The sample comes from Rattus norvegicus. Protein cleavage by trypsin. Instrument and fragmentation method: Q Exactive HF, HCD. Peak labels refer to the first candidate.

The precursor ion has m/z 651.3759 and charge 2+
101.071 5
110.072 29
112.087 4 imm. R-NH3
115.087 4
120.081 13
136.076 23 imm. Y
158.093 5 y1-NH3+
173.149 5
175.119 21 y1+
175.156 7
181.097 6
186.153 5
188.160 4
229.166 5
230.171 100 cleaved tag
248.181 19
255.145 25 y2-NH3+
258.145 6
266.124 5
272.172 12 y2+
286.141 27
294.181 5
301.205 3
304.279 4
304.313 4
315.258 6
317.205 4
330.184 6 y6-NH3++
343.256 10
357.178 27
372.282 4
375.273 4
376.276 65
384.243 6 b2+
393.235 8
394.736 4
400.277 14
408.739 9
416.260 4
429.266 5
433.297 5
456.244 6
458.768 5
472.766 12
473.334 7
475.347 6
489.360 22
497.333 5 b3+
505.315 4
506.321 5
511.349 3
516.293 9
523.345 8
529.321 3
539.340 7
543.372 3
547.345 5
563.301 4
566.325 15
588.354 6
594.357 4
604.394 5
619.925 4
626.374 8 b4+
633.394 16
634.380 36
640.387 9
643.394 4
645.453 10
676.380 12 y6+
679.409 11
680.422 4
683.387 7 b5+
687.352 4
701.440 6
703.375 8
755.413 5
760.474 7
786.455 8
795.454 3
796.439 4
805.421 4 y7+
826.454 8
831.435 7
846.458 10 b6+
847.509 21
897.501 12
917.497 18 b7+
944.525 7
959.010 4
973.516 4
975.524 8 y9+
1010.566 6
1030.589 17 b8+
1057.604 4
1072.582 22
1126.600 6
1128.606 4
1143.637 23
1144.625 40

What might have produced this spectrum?
(+229.16)-PGLEGYALPR (prob. 0.99)

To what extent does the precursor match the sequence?
Theoretical m/z 651.3744; mass error +2.3 ppm.

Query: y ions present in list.
y1, y2, y6, y7 and y9.

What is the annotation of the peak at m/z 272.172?
m/z 272.172 is identified as y2+, representing the last 2 residues (PR), charge 1+.